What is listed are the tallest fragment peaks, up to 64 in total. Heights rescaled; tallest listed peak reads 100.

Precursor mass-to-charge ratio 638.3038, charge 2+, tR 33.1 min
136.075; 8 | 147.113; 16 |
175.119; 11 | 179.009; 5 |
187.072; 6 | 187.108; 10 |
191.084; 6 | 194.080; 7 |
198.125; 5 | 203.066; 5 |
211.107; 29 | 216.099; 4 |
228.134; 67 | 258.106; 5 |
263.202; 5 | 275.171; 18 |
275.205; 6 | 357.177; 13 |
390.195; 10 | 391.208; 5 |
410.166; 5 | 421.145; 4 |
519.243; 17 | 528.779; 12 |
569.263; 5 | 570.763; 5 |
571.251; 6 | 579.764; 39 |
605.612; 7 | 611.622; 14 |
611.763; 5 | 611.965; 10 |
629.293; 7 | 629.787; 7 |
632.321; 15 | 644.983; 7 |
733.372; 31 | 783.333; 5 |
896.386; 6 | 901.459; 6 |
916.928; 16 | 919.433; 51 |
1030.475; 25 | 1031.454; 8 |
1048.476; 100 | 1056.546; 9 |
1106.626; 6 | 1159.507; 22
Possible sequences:
- VQEGETIEDGAK, probability 99%
Mods: none; Calculated monoisotopic mass: 1274.5990 Da; Precursor error: -4.7 ppm; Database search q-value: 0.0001; Residues whose order the peaks leave open: V1-Q2, G4-E5, G10-A11
Peaks accounted for:
y1	147.113
int. EG	187.072
b2-NH3	211.107
b2	228.134
int. QE	258.106
y3	275.171
b3	357.177
y4	390.195
y5	519.243
y11-H2O++	579.764
prec-NH3++	629.787
y6	632.321
y7	733.372
y9	919.433
y10-H2O	1030.475
y10-NH3	1031.454
y10	1048.476
y11-NH3	1159.507

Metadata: The sample comes from Cricetulus griseus. Sample conditions: strain: CHO-K1 (monoclonal antibody producing); material: cells; medium: SFM-II; treatment: temperature shift to 31 °C. Proteolytic enzyme: trypsin. Acquisition: HCD on Orbitrap Eclipse.